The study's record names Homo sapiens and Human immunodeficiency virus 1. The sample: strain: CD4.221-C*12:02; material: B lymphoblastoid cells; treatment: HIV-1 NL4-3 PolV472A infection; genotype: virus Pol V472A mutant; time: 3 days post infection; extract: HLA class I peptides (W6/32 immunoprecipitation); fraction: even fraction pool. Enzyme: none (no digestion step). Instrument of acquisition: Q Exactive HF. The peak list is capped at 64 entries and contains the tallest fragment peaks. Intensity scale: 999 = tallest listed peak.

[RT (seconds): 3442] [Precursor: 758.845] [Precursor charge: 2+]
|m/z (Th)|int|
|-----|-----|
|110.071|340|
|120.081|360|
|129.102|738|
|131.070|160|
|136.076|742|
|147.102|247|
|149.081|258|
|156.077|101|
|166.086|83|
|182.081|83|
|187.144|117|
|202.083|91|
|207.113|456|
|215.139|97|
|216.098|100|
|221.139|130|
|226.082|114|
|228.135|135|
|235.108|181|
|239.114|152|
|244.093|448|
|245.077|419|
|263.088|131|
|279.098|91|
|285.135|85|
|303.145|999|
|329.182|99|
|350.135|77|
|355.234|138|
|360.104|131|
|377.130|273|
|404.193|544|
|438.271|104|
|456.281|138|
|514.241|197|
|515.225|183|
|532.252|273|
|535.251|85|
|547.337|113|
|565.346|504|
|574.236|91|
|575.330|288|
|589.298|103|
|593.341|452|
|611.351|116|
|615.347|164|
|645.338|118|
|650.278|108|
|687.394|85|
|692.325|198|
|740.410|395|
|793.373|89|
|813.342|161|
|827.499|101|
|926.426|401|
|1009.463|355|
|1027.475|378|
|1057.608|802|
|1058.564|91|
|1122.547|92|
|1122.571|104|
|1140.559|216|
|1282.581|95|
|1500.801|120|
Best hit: AYDGKDYLTLNED (prob. 99%)
Mods: none; Calculated monoisotopic mass: 1515.6729 Da; Backbone bonds with an ion: 10 of 12; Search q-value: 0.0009; From protein: HLA class I histocompatibility antigen, alpha chain E (HLA-E, P13747); Protein positions: 138-150; Order taken from the database: A1-Y2, G4-K5
Fragment annotation:
imm Y: 136.076
a2: 207.113
b2: 235.108
y2-H2O: 245.077
y2: 263.088
internal TLN: 329.182
b3: 350.135
y3-NH3: 360.104
y3: 377.130
b9^2: 514.241
b5: 535.251
y5-NH3: 574.236
b6: 650.278
b12^2: 692.325
b7: 813.342
b8: 926.426
b9-H2O: 1009.463
b9: 1027.475
b10-H2O: 1122.547
b10: 1140.559
y11: 1282.581